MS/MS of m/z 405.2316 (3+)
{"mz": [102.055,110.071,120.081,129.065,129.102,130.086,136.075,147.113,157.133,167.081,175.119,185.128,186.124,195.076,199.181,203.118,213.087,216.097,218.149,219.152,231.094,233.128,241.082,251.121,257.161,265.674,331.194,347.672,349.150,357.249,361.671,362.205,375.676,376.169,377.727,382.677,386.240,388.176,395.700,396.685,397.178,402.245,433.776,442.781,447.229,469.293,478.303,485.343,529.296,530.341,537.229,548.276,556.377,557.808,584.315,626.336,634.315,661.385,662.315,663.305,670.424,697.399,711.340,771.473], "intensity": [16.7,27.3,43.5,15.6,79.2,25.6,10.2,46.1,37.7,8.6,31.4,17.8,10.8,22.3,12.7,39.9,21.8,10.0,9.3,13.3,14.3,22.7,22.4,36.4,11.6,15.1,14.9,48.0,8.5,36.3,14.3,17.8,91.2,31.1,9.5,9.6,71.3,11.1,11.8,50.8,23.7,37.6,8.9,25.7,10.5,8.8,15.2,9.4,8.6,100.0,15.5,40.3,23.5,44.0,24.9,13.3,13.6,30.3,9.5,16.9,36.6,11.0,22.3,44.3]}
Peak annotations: 175.119 [y1], 529.296 [y9^2], 557.808 [y10^2], 377.727 [b7^2], 129.102 [a2]
Assignment: VGNIRLTGNNR (prob. 0.75); alternatively RGARKPDAGTGK (prob. 0.10)
The evidence is split between these peptides.
Precursor neutral mass: 1212.673 Da

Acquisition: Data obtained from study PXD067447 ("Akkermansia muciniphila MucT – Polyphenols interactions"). This sample is of Akkermansia muciniphila ATCC BAA-835 origin. The study examines how the gut bacterium Akkermansia muciniphila MucT adapts at the proteome level to dietary proanthocyanidins, with attention to iron acquisition and xenosiderophore uptake. Cultures were grown in basal medium with cranberry PACs, grape skin PACs, urolithin A or a vehicle control, in triplicate, and harvested after 12 and 21 hours. Conditions of this sample: strain: MucT (ATCC BAA-835); material: cells; medium: basal medium; treatment: vehicle control; time: 12 h. Enzymatic digestion was performed using trypsin. Run on Orbitrap Exploris 480, fragmented with HCD.